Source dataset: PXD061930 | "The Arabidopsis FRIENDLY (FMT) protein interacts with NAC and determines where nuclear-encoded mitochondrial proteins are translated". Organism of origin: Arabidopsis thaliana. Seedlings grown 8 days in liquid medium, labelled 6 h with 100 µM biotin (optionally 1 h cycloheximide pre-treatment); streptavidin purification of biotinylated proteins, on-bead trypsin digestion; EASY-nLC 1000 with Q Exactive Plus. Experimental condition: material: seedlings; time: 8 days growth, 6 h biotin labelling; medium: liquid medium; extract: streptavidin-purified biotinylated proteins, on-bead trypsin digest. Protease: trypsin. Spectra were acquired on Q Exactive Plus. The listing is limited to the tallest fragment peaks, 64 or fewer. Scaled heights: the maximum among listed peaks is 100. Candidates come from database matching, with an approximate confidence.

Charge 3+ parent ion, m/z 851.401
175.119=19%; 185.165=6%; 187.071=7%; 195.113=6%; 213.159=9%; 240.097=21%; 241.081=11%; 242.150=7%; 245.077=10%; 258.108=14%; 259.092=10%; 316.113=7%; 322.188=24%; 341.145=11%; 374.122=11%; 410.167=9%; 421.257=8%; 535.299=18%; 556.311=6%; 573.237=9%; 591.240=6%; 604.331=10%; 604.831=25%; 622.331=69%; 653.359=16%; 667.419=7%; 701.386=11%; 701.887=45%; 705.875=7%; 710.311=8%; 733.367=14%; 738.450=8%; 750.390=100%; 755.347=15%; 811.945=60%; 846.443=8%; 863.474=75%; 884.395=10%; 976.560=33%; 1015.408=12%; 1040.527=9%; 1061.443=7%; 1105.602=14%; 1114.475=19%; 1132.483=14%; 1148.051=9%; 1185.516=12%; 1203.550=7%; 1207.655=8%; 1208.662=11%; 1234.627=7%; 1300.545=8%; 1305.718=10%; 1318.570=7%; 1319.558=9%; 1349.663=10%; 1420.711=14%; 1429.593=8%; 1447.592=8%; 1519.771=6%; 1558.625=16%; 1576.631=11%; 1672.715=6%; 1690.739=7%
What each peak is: y1 +R 175.12, y2 +F 322.19, y3 +V 421.26, y4 +N 535.30, y5 +S 622.33, y6 +Q 750.39, y7 +L 863.47, y8 +L 976.56, y9 +E 1105.60, y10 +E 1234.63, y11 +D 1349.66, y12 +A 1420.71, y13 +V 1519.77, y20²⁺ 1148.05, b2 +EQ 258.11, b10 1132.48, b12 +AD 1318.57, b13 +E 1447.59, b14 +E 1576.63, y5-H2O 604.33, y6-NH3 733.37, y7-NH3 846.44, b2-H2O 240.10, b2-NH3 241.08, b3-H2O 341.15, b5-H2O 591.24, b9-H2O 1015.41, b10-H2O 1114.48, b11-H2O 1185.52, b12-H2O 1300.55, b13-H2O 1429.59, b14-H2O 1558.63, b15-NH3 1672.72, int(AD) 187.07, int(LQ) 242.15, int(DE) 245.08, int(EE) 259.09, int(ADE) 316.11, int(DEE) 374.12
Ranking:
#1 EQTSYASHEVADEELLQSNVFR (0.99)
Share of listed intensity explained: 67%
Bonds covered: 14 of 21
Order taken from the database: E1-Q2, T3-E9